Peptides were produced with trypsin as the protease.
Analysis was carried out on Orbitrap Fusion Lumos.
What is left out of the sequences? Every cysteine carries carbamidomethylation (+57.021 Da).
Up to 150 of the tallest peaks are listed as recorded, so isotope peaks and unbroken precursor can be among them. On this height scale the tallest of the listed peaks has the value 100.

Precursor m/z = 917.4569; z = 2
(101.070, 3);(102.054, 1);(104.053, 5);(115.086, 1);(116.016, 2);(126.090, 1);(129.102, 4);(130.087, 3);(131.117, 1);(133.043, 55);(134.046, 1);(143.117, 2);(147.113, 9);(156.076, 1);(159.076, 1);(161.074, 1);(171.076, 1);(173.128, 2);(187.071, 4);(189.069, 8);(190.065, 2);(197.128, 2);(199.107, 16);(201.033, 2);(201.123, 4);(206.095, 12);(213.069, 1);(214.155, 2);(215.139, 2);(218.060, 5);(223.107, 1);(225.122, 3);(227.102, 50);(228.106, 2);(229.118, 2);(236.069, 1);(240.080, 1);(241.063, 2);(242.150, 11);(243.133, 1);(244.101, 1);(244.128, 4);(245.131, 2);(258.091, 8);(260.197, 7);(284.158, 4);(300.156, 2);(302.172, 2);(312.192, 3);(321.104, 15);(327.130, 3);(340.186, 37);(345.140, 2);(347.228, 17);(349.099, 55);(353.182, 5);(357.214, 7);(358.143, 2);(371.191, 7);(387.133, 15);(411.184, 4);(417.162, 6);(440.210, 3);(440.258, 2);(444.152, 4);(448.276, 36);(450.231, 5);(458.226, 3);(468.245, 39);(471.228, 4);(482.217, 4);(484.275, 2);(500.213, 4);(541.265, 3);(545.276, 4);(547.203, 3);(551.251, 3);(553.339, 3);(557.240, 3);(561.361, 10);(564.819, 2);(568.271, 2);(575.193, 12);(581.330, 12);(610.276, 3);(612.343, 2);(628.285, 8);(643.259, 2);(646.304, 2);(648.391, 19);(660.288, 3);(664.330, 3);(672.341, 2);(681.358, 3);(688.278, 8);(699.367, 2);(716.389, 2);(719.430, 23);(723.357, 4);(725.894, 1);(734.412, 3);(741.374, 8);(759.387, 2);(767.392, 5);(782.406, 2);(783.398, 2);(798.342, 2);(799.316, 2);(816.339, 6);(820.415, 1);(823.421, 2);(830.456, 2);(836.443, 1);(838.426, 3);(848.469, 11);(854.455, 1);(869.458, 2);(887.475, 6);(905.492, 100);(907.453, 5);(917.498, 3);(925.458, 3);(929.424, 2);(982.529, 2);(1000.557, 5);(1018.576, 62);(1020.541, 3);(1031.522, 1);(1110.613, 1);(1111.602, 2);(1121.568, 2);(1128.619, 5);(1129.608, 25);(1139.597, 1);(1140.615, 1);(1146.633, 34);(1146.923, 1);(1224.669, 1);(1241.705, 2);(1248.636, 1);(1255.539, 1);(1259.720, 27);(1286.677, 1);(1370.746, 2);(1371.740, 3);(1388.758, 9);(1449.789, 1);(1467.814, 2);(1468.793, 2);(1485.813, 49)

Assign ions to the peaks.
- 147.113: y1 +K
- 260.197: y2 +L
- 347.228: y3 +S
- 448.276: y4 +T
- 561.361: y5 +I
- 648.391: y6 +S
- 719.430: y7 +A
- 848.469: y8 +E
- 905.492: y9 +G
- 1018.576: y10 +I
- 1146.633: y11 +Q
- 1259.720: y12 +L
- 1388.758: y13 +E
- 1485.813: y14 +P
- 823.421: y15^2+ +C
- 189.069: b2 +MG
- 349.099: b3 +C
- 575.193: b5 +PE
- 688.278: b6 +L
- 816.339: b7 +Q
- 929.424: b8 +I
- 129.102: y1-H2O
- 130.087: y1-NH3
- 830.456: y8-H2O
- 887.475: y9-H2O
- 1000.557: y10-H2O
- 1128.619: y11-H2O
- 1129.608: y11-NH3
- 564.819: y11-H2O^2+
- 1241.705: y12-H2O
- 1370.746: y13-H2O
- 1371.740: y13-NH3
- 1467.814: y14-H2O
- 1468.793: y14-NH3
- 734.412: y14-H2O^2+
- 799.316: b7-NH3
- 1255.539: b12-H2O
- 161.074: a2
- 321.104: a3
- 547.203: a5
- 159.076: int AS
- 173.128: int SI-CO
- 187.071: int GE
- 190.065: int GC-CO
- 197.128: int IT-H2O
- 199.107: int PE-CO
- 201.123: int SI
- 214.155: int LQ-CO
- 215.139: int IT
- 218.060: int GC
- 225.122: int EL-H2O
- 227.102: int PE
- 242.150: int LQ
- 243.133: int EL
- 258.091: int CP
- 284.158: int SIT-H2O
- 300.156: int IGE
- 302.172: int SIT
- 340.186: int PEL
- 345.140: int GEAS
- 353.182: int ELQ-H2O
- 371.191: int ELQ
- 387.133: int CPE
- 444.152: int GCPE
- 468.245: int PELQ
- 484.275: int ELQI
- 500.213: int CPEL
- 581.330: int PELQI
- 101.070: Q immonium
- 102.054: E immonium
- 104.053: M immonium
- 133.043: C(cam) immonium
- 134.046: C(cam) immonium 13C
- 228.106: int PE 13C

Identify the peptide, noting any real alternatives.
MGCPELQIGEASITSLK
Estimated confidence: almost certain

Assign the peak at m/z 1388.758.
m/z 1388.758 is assigned as y13, that is, the last 13 residues (ELQIGEASITSLK), charge 1+.

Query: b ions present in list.
b2, b3, b5, b6, b7 and b8.

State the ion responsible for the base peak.
The peak at m/z 905.492 is y9: the last 9 residues (GEASITSLK), charge 1+.

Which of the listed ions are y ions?
y1, y2, y3, y4, y5, y6, y7, y8, y9, y10, y11, y12, y13, y14 and y15.